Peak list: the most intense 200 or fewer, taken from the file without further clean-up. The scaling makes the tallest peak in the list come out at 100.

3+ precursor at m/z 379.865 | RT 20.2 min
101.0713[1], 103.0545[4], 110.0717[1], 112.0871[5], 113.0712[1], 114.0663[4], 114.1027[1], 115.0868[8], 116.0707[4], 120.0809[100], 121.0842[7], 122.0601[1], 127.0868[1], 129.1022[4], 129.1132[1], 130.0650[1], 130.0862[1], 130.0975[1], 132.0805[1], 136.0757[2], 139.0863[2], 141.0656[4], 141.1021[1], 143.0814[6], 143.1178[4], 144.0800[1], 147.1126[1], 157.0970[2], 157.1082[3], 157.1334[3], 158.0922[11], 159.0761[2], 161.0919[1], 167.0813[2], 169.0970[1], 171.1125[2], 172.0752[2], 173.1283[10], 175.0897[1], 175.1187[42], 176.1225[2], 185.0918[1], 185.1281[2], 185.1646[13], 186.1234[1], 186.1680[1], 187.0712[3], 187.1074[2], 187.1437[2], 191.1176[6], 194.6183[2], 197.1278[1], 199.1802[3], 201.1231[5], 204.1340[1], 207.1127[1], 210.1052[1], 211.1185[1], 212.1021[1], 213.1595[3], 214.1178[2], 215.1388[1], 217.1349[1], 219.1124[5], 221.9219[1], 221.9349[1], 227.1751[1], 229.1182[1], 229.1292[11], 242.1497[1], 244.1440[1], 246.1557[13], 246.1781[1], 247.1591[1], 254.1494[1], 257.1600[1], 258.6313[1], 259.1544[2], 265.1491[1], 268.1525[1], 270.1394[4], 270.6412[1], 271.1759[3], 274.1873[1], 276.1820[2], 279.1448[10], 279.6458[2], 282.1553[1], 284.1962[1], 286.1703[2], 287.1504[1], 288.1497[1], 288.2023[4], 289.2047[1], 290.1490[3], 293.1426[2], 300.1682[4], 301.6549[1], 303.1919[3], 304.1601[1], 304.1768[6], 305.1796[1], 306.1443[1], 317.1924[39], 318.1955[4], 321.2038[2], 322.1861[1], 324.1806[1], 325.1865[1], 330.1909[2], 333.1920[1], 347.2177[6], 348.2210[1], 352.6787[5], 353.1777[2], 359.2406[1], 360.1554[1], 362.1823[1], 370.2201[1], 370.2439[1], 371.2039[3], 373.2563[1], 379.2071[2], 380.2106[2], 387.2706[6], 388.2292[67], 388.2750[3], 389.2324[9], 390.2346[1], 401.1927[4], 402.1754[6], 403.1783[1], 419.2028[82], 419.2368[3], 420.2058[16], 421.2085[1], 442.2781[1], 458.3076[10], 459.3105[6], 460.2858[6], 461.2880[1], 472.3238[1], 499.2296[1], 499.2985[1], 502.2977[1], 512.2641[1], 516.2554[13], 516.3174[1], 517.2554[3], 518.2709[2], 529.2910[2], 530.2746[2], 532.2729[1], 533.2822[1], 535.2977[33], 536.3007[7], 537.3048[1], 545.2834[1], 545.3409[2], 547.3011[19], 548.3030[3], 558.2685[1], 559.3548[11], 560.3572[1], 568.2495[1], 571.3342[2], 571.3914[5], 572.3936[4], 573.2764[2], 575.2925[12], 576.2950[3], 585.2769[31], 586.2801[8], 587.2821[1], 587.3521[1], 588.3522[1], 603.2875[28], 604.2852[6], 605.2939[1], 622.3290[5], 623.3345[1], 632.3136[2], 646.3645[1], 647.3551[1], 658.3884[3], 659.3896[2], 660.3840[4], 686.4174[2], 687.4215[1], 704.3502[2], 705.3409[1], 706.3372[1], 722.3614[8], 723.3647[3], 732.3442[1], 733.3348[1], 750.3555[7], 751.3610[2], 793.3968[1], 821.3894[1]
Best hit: RFDPSFAAAR
Certainty: 99%
Monoisotopic mass: 1136.5727 Da | Share of listed intensity explained: 69% | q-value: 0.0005 | Order taken from the database: R1-F2
Peak identities:
112.0871 → R-NH3 immonium
115.0868 → AA-CO internal
120.0809 → F immonium
121.0842 → F immonium iso1
129.1132 → a1
143.0814 → AA internal
144.0800 → b2-NH3²⁺
157.0970 → PS-CO internal
157.1082 → y1-H2O
158.0922 → y1-NH3
167.0813 → PS-H2O internal
175.1187 → y1
176.1225 → y1 iso1
185.0918 → PS internal
191.1176 → FA-CO internal
194.6183 → y4²⁺
210.1052 → b3²⁺
214.1178 → AAA internal
219.1124 → FA internal
229.1292 → y2-NH3
246.1557 → y2
247.1591 → y2 iso1
258.6313 → b4²⁺
268.1525 → y5²⁺
276.1820 → a2
287.1504 → b2-NH3
290.1490 → FAA internal
293.1426 → b5-H2O²⁺
300.1682 → y3-NH3
304.1768 → b2
305.1796 → b2 iso1
306.1443 → SFA internal
317.1924 → y3
318.1955 → y3 iso1
360.1554 → FDP internal
370.2201 → y4-H2O
371.2039 → y4-NH3
388.2292 → y4
389.2324 → y4 iso1
390.2346 → y4 iso2
401.1927 → b3-H2O
402.1754 → b3-NH3
403.1783 → b3-NH3 iso1
419.2028 → b3
420.2058 → b3 iso1
421.2085 → b3 iso2
499.2296 → b4-NH3
516.2554 → b4
517.2554 → b4 iso1
518.2709 → y5-NH3
535.2977 → y5
536.3007 → y5 iso1
537.3048 → y5 iso2
575.2925 → a5
576.2950 → a5 iso1
585.2769 → b5-H2O
586.2801 → b5-H2O iso1
587.2821 → b5-H2O iso2
603.2875 → b5
604.2852 → b5 iso1
605.2939 → b5 iso2
622.3290 → y6
623.3345 → y6 iso1
722.3614 → a6
723.3647 → a6 iso1
732.3442 → b6-H2O
733.3348 → b6-NH3
750.3555 → b6
751.3610 → b6 iso1
793.3968 → a7
821.3894 → b7

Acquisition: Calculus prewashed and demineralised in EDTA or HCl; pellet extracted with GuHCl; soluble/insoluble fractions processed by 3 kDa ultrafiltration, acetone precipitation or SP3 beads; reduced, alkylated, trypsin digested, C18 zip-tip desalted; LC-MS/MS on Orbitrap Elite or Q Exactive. Conditions of this sample: organism: Homo sapiens; material: ancient dental calculus; protein fraction: insoluble (GuHCl). Enzymatic digestion was performed using trypsin.